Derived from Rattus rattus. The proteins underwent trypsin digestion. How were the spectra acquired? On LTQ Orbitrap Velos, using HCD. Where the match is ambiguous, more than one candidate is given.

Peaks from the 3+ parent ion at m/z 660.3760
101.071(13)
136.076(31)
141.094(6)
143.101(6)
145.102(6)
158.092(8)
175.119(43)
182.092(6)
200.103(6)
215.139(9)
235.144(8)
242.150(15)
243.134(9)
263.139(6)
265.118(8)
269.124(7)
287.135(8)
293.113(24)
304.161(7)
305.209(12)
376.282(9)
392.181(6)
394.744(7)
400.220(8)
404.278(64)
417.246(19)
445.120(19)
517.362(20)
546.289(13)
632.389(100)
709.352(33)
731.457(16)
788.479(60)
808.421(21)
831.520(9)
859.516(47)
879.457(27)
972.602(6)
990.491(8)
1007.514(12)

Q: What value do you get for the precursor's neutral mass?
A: The neutral mass is 1978.106 Da, from (m/z − 1.00728) × 3.

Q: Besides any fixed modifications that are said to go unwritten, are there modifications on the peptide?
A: Yep: an iTRAQ 8-plex tag on the N-terminus.

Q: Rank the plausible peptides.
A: [+304.2054]-VLDVGALQAVYELER
How sure: very strong, 99%
Not ruled out: none close

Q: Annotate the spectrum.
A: 101.071: immonium Q | 136.076: immonium Y | 158.092: y1-NH3 | 175.119: y1 | 200.103: internal QA | 215.139: internal EL-CO | 235.144: internal VY-CO | 242.150: internal LQ | 243.134: internal EL | 263.139: internal VY | 265.118: internal YE-CO | 287.135: y2-NH3 | 293.113: internal YE | 304.161: y2 | 305.209: whole tag | 376.282: a1 | 392.181: internal VYE | 400.220: y3-NH3 | 404.278: b1 | 417.246: y3 | 517.362: b2 | 546.289: y4 | 632.389: b3 | 709.352: y5 | 731.457: b4 | 788.479: b5 | 808.421: y6 | 831.520: a6 | 859.516: b6 | 879.457: y7 | 972.602: b7 | 990.491: y8-NH3 | 1007.514: y8

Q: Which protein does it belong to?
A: DNA-directed RNA polymerase I subunit RPA1 (Polr1a, O54889, Rattus norvegicus), residues 126 to 140.

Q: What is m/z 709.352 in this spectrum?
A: The ion at m/z 709.352 is y5, corresponding to the last 5 residues (YELER), charge 1+.